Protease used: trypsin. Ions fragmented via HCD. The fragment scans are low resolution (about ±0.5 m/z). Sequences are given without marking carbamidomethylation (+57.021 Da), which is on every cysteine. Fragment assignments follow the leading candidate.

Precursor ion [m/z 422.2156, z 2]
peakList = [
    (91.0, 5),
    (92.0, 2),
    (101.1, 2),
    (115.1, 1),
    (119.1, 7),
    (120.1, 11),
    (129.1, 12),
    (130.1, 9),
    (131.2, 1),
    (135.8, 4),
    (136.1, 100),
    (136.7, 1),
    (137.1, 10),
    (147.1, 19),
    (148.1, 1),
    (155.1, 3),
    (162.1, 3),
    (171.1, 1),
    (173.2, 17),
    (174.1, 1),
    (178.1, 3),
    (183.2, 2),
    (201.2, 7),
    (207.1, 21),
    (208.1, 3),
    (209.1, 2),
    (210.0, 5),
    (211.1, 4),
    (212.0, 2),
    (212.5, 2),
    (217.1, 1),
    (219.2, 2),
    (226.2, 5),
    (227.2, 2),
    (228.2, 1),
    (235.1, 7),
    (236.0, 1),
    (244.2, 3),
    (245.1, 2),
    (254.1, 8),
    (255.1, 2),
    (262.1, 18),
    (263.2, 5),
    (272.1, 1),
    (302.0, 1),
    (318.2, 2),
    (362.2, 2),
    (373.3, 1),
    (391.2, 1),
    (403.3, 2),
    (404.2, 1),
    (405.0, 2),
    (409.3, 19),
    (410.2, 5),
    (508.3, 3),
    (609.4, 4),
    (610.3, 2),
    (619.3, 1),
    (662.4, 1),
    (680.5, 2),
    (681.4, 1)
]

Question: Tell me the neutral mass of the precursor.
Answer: That works out to 842.417 Da: (m/z − 1.00728) × 2.

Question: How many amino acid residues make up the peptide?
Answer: Its length is 7 residues.

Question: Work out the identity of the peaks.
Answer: 147.1 y1 +K; 262.1 y2 +D; 409.3 y3 +F; 508.3 y4 +V; 609.4 y5 +T; 680.5 y6 +A; 235.1 b2 +YA; 129.1 y1-H2O; 244.2 y2-H2O; 207.1 a2; 120.1 imm(F); 410.2 y3+i; 681.4 y6+i

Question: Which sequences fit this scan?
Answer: YATVFDK (0.99)

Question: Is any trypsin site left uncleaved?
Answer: None present.